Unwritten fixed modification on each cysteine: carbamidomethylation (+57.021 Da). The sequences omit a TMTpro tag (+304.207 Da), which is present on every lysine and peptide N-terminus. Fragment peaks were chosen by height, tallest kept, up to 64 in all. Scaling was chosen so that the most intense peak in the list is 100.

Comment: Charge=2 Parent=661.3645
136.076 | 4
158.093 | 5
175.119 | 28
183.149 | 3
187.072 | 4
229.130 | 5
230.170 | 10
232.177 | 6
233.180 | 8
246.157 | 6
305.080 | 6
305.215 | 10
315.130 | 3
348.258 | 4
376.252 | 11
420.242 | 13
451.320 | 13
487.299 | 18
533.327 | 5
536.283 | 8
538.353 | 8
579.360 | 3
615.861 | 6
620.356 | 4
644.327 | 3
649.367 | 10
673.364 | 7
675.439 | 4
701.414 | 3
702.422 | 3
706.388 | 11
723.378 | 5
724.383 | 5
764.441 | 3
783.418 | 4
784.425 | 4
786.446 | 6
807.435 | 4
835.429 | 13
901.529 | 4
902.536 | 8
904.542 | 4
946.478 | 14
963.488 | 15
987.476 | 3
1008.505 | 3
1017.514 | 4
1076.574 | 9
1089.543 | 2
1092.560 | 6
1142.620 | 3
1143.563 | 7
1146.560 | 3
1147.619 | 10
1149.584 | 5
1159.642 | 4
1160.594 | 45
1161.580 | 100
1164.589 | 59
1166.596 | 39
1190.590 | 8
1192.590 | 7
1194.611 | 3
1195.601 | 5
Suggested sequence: ACLGEQLAR
Conf.: 99%
PTMs: only the fixed ones; Molecular formula: C49[13C]7H97N15[15N]2O17S; Error: -0.0 ppm; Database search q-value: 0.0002; Order taken from the database: none
Fragment ions: 158.093 [y1-NH3], 175.119 [y1], 229.130 [y2-NH3], 246.157 [y2], 305.215 [tag ion], 315.130 [internal GEQ], 348.258 [a1], 376.252 [b1], 487.299 [y4], 536.283 [b2], 649.367 [b3], 673.364 [y6], 706.388 [b4], 786.446 [y7], 807.435 [a5], 835.429 [b5], 946.478 [y8], 963.488 [b6], 1076.574 [b7], 1147.619 [b8]

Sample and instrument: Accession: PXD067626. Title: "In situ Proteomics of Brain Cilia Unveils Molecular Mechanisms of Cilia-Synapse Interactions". Species of origin: Mus musculus. The peptides result from digestion with trypsin. Which fragmentation method? HCD.